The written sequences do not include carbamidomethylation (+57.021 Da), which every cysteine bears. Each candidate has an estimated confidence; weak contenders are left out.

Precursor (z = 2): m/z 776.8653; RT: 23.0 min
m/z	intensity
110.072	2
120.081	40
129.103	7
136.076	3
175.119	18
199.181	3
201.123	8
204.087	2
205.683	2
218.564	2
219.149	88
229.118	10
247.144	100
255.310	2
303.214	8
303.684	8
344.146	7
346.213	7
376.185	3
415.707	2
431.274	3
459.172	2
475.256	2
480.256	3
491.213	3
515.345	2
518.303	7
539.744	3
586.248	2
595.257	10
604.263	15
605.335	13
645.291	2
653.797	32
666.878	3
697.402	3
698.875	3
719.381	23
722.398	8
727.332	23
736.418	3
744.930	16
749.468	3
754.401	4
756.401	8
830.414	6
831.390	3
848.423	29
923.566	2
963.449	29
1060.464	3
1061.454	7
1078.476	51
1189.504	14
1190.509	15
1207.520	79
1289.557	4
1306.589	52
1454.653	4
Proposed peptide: VFVEDDENSSQKR, 99%
Formula: C64H101N19O26
Error: -0.3 ppm
Bond coverage: 12 of 12
Protein: Zinc finger and BTB domain-containing protein 21 (ZBTB21, Q9ULJ3)
Position in protein: 135-147
Stretches of unproven order: none
Marked peaks: 175.119 y1 | 303.214 y2 | 431.274 y3 | 518.303 y4 | 605.335 y5 | 719.381 y6 | 848.423 y7 | 963.449 y8 | 1078.476 y9 | 539.744 y9(2+) | 1207.520 y10 | 604.263 y10(2+) | 1306.589 y11 | 653.797 y11(2+) | 727.332 y12(2+) | 247.144 b2 | 346.213 b3 | 475.256 b4 | 830.414 y7-H2O | 831.390 y7-NH3 | 415.707 y7-H2O(2+) | 1060.464 y9-H2O | 1061.454 y9-NH3 | 1189.504 y10-H2O | 595.257 y10-H2O(2+) | 1289.557 y11-NH3 | 219.149 a2 | 201.123 internal VE-CO | 229.118 internal VE | 344.146 internal VED | 376.185 internal FVE | 459.172 internal VEDD | 491.213 internal FVED | 120.081 immonium F | 1190.509 y10-H2O iso1

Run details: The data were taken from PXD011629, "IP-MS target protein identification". Monoclonal antibodies were used to immunoprecipitate their target proteins from cell culture extracts, maize or zebrafish tissue lysates. The specific bands, identified by comparison with a negative antibody control on SDS-PAGE and Western blot, were excised and analysed by LC-MS/MS to identify the antigen. Digestion protease: trypsin. Precursors were fragmented using HCD.